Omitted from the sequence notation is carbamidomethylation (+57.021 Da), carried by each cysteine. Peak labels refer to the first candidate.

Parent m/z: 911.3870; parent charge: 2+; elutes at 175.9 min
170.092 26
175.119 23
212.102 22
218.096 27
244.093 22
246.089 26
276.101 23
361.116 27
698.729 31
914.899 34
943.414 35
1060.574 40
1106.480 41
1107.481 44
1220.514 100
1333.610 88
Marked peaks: [(1220.51, "y9"), (1333.61, "y10"), (1107.48, "y8 iso1"), (1106.48, "y8"), (943.41, "y7"), (361.12, "b3"), (218.10, "a2"), (246.09, "b2"), (175.12, "y1"), (244.09, "int(DQ)")]
Call: NMDQLNYFNFDNMR
Est. probability: 0.99
Modified residues: none
Elemental formula: C78H112N22O25S2
Error: -0.9 ppm
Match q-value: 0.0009
Neutral mass: 1820.759 Da
Stretches of unproven order: N1-M2, F8-M13

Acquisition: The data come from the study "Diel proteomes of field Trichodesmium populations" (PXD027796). The proteins had been digested by trypsin. MS used: Q Exactive HF.